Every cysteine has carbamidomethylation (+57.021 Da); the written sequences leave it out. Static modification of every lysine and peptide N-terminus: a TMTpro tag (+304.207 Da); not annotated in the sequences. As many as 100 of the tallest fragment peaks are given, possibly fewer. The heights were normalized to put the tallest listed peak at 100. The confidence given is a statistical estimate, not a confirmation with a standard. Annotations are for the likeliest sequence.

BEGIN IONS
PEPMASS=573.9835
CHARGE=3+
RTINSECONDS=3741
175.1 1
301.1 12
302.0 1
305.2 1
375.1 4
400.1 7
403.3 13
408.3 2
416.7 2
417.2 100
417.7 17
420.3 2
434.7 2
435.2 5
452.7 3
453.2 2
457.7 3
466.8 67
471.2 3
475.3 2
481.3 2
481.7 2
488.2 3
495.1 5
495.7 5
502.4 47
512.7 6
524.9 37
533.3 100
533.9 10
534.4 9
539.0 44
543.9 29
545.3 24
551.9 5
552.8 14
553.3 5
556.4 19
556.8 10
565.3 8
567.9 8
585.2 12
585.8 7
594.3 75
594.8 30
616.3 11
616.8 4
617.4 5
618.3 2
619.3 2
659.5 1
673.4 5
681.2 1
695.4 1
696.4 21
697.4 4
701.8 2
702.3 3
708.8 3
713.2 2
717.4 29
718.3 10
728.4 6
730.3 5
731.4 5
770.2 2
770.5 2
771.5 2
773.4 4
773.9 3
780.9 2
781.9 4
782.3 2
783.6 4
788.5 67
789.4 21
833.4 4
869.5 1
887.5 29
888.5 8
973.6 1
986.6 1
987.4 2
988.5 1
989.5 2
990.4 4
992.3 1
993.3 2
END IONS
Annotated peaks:
375.1,y3+
488.2,y4+
545.3,y5+
616.3,y6+
717.4,y7+
788.5,y8+
887.5,y9+
512.7,y10++
594.3,y11++
533.3,b2+
696.4,b3+
833.4,b4+
417.2,b4++
466.8,b5++
502.4,b6++
552.8,b7++
616.8,b9++
673.4,b10++
773.4,b12++
543.9,b7-H2O++
567.9,precursor-H2O+++
697.4,b3+ isotope
718.3,y7+ isotope
789.4,y8+ isotope
888.5,y9+ isotope
Proposed peptide: IDYHVATAGLAER (99%)
Calculated monoisotopic mass: 1718.9276 Da
Mass error: +0.6 ppm
Explained intensity: 66%
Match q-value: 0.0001
Organism: Streptomyces formicae
Precursor neutral mass: 1718.929 Da
Order not shown by the fragments: I1-D2, A11-E12

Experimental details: Species: Streptomyces formicae. Recorded for this sample: material: whole-cell biomass; medium: SFM agar; time: 5 days growth. Cleaved with trypsin. Fragmentation: CID; instrument: Orbitrap Eclipse. Fragment m/z values are accurate only to about 0.5.